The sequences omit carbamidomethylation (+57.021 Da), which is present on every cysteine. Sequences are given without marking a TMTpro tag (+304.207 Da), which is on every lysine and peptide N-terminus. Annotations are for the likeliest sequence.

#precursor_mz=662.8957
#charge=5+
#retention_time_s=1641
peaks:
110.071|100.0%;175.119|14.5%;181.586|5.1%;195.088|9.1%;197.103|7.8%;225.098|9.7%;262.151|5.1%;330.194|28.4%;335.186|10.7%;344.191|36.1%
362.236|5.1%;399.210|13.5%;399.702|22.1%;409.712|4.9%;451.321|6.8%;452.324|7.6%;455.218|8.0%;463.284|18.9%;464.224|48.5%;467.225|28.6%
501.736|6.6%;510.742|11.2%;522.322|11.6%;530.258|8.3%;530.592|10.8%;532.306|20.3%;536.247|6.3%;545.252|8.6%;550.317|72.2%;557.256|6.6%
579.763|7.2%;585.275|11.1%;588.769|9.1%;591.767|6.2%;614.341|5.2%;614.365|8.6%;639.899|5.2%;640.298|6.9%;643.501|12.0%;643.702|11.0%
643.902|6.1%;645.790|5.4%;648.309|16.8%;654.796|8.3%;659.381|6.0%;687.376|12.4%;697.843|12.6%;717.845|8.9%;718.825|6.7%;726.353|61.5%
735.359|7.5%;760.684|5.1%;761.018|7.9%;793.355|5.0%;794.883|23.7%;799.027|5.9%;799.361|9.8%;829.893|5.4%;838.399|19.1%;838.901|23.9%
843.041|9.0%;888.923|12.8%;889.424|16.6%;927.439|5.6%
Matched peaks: {"175.119": "y(1) +R", "262.151": "y(2) +S", "399.210": "y(3) +H", "585.275": "y(5) +GE", "399.702": "y(7)^2 +GR", "927.439": "y(8) +E", "464.224": "y(8)^2", "557.256": "y(10)^2 +AD", "362.236": "b(1) +G", "463.284": "b(2) +T", "550.317": "b(3) +S", "687.376": "b(4) +H", "344.191": "b(4)^2", "409.712": "b(5)^2 +M", "467.225": "b(6)^2 +D", "510.742": "b(7)^2 +S", "654.796": "b(10)^2 +SSN", "718.825": "b(11)^2 +Q", "455.218": "y(8)-H2O^2", "591.767": "y(11)-H3PO4^2", "648.309": "y(12)-H3PO4^2", "697.843": "y(13)-H3PO4^2", "726.353": "y(14)-H3PO4^2", "794.883": "y(15)-H3PO4^2", "838.399": "y(16)-H3PO4^2", "888.923": "y(17)-H3PO4^2", "532.306": "b(3)-H2O", "335.186": "b(4)-H2O^2", "501.736": "b(7)-H2O^2", "545.252": "b(8)-H2O^2", "588.769": "b(9)-H2O^2", "645.790": "b(10)-H2O^2", "522.322": "a(3)", "659.381": "a(4)", "195.088": "internal-HG", "197.103": "internal-SH-CO", "225.098": "internal-SH", "110.071": "imm. H", "838.901": "y(16)-H3PO4^2 isotope", "889.424": "y(17)-H3PO4^2 isotope"}
Peptide call: GTSHMDSSSNQTSHGVIS[Phospho]ADEGRGEHSR
Estimated confidence: 0.99
PTMs: phosphorylation on S18
Molecular formula: C121[13C]7H206N43[15N]2O54PS
Monoisotopic mass: 3309.4391 Da
Precursor mass error: +0.9 ppm
Bonds covered: 16 of 27
Organism: Plasmodium falciparum
Order taken from the database: S8-N10, T12-S18, A19-D20, G22-R23, G24-E25

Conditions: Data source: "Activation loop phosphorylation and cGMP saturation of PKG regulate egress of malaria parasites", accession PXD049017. Source species: Plasmodium falciparum 3D7. Conditions of this sample: strain: 3D7; material: schizonts; treatment: compound 2 for 2 h then washout for 15 min; extract: phosphopeptides (SMOAC TiO2 and Fe-NTA), high pH reversed-phase fraction; tmt mix: PKG-GFP control, pkg T695A and pkg T695E lines (rapamycin treated), 3 biological x 2 technical replicates; fraction: 4. The enzyme used for digestion was trypsin. The instrument was Orbitrap Eclipse, and the fragmentation method was HCD.